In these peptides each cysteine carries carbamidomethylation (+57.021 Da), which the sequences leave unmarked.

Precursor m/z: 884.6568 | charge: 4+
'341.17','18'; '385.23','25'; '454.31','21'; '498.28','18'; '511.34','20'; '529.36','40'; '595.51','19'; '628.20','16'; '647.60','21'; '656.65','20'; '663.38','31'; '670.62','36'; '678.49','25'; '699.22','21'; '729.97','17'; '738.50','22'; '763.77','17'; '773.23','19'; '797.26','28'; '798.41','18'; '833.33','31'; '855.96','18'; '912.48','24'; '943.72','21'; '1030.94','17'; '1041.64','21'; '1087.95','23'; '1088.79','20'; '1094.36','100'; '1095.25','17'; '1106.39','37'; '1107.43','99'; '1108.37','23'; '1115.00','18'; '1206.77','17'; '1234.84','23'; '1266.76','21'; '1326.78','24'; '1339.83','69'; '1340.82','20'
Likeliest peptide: SHCIAEVDKDAVPENLPPLTADFAEDKEVCK, carrying a calcium ion in place of two protons (+37.947 Da) at an undetermined site
ID confidence: toss-up
Annotated peaks: b3+ 385.23, y7++ 454.31, b4+ 498.28, y11++ 656.65, y5+ 663.38, b7+ 797.26, b8+ 912.48, y19++ 1106.39

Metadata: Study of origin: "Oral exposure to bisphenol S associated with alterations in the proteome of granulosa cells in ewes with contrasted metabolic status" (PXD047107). The sample is from Ovis aries. The study examines how chronic oral bisphenol S exposure (0 or 50 µg/kg/day) affects the granulosa cell proteome of ewes on restricted or well-fed diets, in a 2x2 design with 4 pooled biological replicates per group. The digestion used trypsin. Spectra were acquired on LTQ Orbitrap Velos. Fragments were measured at unit resolution, so match them within 0.5 m/z.